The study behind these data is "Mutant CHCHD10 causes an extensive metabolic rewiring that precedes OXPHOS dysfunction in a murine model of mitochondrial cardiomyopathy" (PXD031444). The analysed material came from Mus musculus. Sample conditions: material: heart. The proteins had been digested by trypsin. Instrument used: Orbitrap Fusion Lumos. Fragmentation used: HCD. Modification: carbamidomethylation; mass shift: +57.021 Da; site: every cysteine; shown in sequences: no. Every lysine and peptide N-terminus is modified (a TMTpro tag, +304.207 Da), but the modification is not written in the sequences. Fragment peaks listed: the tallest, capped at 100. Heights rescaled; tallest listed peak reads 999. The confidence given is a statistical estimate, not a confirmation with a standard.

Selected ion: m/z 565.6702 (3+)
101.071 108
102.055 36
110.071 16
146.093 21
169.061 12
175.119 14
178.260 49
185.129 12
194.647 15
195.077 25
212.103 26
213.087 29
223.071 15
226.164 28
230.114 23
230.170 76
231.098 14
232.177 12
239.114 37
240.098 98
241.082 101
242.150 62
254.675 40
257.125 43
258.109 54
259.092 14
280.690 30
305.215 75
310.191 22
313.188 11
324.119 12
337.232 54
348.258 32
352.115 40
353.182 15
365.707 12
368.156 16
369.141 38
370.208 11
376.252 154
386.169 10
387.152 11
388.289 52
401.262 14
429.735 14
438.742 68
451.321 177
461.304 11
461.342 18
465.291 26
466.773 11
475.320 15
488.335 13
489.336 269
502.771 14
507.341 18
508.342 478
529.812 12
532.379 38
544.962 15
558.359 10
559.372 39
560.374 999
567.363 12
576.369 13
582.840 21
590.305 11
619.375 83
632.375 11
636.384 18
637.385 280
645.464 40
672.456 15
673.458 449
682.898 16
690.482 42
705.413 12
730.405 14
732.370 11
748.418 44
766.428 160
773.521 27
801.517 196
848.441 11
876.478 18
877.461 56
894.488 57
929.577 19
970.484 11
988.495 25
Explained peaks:
451.321,y1 +K
226.164,y1^2
508.342,y2 +G
254.675,y2^2
637.385,y3 +E
766.428,y4 +E
894.488,y5 +Q
376.252,b1 +A
489.336,b2 +L
560.374,b3 +A
673.458,b4 +L
801.517,b5 +Q
929.577,b6 +Q
619.375,y3-H2O
310.191,y3-H2O^2
748.418,y4-H2O
876.478,y5-H2O
877.461,y5-NH3
438.742,y5-H2O^2
502.771,y6-H2O^2
348.258,a1
461.342,a2
532.379,a3
645.464,a4
773.521,a5
185.129,int(LA)
230.114,int(QE-CO)
231.098,int(EE-CO)
240.098,int(QE-H2O)
241.082,int(EE-H2O)
242.150,int(LQ)
257.125,int(QQ)
258.109,int(QE)
259.092,int(EE)
313.188,int(ALQ)
368.156,int(QQE-H2O)
369.141,int(QEE-H2O)
370.208,int(LQQ)
386.169,int(QQE)
387.152,int(QEE)
101.071,imm. Q
102.055,imm. E
305.215,cleaved tag
Shortlist:
- ALALQQEEGK - very high
Mods: only the fixed ones; Theoretical neutral mass: 1693.9860 Da; Error: +1.6 ppm; Matched intensity: 82%; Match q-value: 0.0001; Protein match: Mitochondrial chaperone BCS1 (Bcs1l, Q9CZP5); Observed mass: 1693.989 Da